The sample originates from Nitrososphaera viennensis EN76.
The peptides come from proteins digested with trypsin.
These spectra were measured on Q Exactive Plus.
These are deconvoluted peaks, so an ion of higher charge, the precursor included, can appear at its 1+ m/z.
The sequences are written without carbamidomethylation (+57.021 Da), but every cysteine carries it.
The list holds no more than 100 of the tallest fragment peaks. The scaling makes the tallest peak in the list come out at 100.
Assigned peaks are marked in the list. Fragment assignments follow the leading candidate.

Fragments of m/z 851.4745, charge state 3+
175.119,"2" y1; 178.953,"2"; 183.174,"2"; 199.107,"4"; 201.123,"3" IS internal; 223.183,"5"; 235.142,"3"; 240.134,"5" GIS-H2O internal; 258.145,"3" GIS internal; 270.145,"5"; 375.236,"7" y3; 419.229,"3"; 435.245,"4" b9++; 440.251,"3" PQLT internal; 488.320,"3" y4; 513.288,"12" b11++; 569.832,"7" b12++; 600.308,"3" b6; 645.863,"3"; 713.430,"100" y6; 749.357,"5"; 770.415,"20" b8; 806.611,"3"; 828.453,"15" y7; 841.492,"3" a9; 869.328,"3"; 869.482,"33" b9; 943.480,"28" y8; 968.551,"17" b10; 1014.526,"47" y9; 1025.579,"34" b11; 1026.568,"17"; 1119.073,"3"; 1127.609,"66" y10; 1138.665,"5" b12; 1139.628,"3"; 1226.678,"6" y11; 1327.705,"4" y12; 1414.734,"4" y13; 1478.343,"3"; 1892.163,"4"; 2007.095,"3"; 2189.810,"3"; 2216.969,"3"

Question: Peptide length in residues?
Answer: It contains 25 residues.

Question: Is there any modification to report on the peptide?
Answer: No.

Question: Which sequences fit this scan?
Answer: LRAGSDAVVVGISTVLADDPQLTVR (near certain)

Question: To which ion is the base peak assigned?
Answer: m/z 713.430 is labelled y6, which refers to the last 6 residues (PQLTVR), charge 1+.

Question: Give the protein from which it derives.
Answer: 2,5-diamino-6-(ribosylamino)-4(3H)-pyrimidinone 5'-phosphate reductase (ribD, A0A060HTN5), residues 36 to 60.